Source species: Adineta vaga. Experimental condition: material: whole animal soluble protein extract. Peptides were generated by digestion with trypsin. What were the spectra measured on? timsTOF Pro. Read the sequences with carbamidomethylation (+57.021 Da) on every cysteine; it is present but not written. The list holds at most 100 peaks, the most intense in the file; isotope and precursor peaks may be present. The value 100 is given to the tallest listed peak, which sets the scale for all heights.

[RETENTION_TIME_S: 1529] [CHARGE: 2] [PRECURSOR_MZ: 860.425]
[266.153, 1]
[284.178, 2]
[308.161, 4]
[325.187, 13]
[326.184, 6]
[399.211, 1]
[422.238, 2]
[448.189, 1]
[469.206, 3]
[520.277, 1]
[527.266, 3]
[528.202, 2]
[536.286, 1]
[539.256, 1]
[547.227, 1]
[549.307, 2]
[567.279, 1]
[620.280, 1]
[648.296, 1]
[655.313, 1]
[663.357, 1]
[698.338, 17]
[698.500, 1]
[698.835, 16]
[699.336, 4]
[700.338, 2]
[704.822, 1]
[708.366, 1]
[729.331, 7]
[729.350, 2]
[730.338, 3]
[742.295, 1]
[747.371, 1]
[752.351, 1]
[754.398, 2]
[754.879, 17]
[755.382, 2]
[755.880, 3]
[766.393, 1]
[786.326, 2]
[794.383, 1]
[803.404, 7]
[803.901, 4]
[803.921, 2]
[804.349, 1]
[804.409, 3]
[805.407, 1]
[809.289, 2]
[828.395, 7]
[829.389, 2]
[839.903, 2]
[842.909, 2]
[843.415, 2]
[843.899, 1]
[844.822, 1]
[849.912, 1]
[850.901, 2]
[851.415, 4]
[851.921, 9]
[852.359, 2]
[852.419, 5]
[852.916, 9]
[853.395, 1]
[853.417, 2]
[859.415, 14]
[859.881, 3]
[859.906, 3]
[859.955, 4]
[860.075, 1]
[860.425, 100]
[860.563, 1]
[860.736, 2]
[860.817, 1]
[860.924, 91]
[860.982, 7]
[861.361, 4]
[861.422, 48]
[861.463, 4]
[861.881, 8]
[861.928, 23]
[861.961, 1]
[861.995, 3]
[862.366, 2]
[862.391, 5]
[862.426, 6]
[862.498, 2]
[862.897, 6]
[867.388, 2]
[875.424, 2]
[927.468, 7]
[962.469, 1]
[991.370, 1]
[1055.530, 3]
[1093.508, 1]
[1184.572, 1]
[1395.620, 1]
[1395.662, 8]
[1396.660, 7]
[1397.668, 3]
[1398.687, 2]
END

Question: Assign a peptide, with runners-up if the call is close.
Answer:
- NPLPNEQVVSDQHSR (confident)

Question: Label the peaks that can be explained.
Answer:
308.161,b3-17
325.187,b3
399.211,y3
422.238,b4
469.206,int(PNEQ)
527.266,y4
536.286,b5
648.296,b6-17
698.338,y12^2+
698.835,y12^2+ iso1
699.336,y12^2+ iso2
729.331,y6
730.338,y6 iso1
754.879,y13^2+
755.382,y13^2+ iso1
755.880,y13^2+ iso2
803.404,y14^2+
803.901,y14^2+ iso1
804.409,y14^2+ iso2
828.395,y7
851.415,precursor-18^2+
851.921,precursor-17^2+
852.419,precursor-17^2+ iso1
852.916,precursor-17^2+ iso2
853.417,precursor-17^2+ iso3
860.425,precursor^2+
875.424,b8-17
927.468,y8
1055.530,y9
1184.572,y10
1395.662,y12
1396.660,y12 iso1
1397.668,y12 iso2

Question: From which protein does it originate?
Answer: Protein kinase domain-containing protein (XAT740_LOCUS54866, A0A816EU92, Adineta ricciae), residues 448 to 462.

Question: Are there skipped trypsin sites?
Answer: Zero.

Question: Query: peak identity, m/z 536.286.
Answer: Peak at m/z 536.286, assigned b5: the first 5 residues (NPLPN), charge 1+.

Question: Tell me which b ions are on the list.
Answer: b3, b4 and b5.